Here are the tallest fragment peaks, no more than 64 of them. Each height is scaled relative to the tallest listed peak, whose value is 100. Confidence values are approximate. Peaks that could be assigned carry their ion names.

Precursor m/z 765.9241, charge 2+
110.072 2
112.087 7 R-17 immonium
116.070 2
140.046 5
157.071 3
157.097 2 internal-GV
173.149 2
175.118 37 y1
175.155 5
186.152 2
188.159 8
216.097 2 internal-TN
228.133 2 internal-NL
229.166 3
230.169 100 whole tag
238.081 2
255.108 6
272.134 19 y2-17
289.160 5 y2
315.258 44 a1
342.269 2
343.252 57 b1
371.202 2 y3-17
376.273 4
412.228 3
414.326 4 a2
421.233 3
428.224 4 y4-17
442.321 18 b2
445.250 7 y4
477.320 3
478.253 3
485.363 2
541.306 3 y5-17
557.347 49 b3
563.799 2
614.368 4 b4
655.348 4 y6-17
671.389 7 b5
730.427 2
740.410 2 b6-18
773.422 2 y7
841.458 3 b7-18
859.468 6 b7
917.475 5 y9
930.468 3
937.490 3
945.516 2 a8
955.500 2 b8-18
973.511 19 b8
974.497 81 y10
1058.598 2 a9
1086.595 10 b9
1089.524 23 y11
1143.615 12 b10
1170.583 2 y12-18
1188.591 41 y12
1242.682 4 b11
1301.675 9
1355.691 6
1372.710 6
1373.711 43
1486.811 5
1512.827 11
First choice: [TMT6plex]-IVDGGSTNLGVNR (0.99)
Modified residues: a TMT 6/10/11-plex tag on the N-terminus
Precursor mass error: -1.8 ppm
Share of listed intensity explained: 80%
Bond coverage: 12 of 12
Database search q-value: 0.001

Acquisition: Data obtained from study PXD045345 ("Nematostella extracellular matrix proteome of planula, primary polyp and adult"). The sample analysed here came from Nematostella vectensis. Conditions of this sample: material: decellularized mesoglea (extracellular matrix). Protein cleavage by trypsin. Instrument: Q Exactive.